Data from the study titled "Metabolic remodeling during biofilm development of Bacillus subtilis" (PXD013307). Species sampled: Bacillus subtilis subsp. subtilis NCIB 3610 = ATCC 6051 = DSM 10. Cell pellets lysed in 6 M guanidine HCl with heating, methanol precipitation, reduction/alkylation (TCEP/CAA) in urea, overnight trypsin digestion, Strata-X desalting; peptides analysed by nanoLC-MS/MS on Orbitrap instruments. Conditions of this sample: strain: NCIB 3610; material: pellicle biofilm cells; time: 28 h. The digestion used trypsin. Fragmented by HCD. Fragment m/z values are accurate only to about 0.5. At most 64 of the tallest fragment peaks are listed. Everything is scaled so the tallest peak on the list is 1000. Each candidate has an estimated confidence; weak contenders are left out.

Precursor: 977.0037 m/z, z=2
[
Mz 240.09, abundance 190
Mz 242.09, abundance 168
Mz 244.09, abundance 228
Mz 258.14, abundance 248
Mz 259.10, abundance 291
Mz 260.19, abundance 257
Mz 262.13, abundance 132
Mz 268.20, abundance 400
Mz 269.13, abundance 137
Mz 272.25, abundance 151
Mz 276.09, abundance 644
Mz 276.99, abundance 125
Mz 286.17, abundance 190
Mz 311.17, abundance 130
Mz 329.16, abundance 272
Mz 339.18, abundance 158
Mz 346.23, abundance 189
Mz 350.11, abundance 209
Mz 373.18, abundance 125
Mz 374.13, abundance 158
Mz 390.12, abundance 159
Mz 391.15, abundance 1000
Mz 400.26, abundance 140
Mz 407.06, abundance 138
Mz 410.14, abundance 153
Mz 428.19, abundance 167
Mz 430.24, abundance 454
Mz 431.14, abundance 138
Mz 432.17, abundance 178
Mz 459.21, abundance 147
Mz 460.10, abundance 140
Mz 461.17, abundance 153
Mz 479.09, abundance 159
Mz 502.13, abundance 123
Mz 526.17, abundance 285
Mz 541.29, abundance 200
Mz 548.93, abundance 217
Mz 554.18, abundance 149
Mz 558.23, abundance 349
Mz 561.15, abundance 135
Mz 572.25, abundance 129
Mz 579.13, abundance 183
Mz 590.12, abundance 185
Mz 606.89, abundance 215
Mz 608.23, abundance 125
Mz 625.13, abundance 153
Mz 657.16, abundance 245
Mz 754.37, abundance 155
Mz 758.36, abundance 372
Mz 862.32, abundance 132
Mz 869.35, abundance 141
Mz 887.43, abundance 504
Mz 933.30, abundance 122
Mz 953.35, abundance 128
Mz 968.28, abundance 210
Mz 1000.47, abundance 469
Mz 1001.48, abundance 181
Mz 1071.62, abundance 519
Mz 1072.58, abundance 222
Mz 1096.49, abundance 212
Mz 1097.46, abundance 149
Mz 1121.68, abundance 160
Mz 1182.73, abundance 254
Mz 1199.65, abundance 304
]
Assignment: FQDYAEQALETVQGLLK - almost certain
Mods: none; Monoisotopic mass: 1951.9891 Da; Matched intensity: 53%; Taxon: Bacillus subtilis; Neutral mass: 1951.993 Da; Residues the ladder does not order: F1-Q2, T11-V12, L16-K17
Annotation:
b3 391.15
b2 276.09
y10 1071.62
y8 887.43
y9 1000.47
y4 430.24
y7 758.36
y5 558.23
y11 1199.65
b2-NH3 259.10
a4 526.17
y2 260.19
b2-H2O 258.14
y10 13C 1072.58
y5-NH3 541.29
y9 13C 1001.48
y2-H2O 242.09
b3-NH3 374.13
b6 754.37
b5 625.13
b4 554.18
y4 13C 431.14
b8 953.35
y3 373.18
b5-NH3 608.23